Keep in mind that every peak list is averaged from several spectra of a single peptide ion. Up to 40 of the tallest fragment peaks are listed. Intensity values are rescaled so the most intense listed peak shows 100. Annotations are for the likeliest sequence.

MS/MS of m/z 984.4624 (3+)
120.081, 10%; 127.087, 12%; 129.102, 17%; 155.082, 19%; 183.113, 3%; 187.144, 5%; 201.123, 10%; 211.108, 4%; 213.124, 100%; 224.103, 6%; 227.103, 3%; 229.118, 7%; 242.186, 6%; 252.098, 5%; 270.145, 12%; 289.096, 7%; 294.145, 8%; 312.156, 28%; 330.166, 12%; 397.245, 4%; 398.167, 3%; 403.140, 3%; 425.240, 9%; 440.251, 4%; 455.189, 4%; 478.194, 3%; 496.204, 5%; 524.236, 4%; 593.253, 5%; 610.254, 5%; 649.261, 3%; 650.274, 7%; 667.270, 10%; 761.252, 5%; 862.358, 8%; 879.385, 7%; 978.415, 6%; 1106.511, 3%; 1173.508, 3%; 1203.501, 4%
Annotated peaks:
213.12  y2
270.15  y3
879.39  y9
229.12  b2
330.17  b3
1203.50  b10
496.20  y5-NH3
593.25  y6-NH3
650.27  y7-NH3
862.36  y9-NH3
1173.51  y12-NH3
211.11  b2-H2O
312.16  b3-H2O
425.24  b4-H2O
201.12  a2
127.09  internal GP-CO
155.08  internal GP
227.10  internal PE
242.19  internal LK
289.10  internal C(+57.02)Q
398.17  internal GPEN
403.14  internal C(+57.02)QN
440.25  internal KPVD
524.24  internal PVDPD
610.25  internal PDGPEN
120.08  imm F
Proposed peptide: EVTIC(+57.02)QNNEDFAVLKPVDPDGPENGPP
Certainty: 60%
Competing matches: something else - 40%

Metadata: The sample originates from Homo sapiens. Fragmentation | HCD.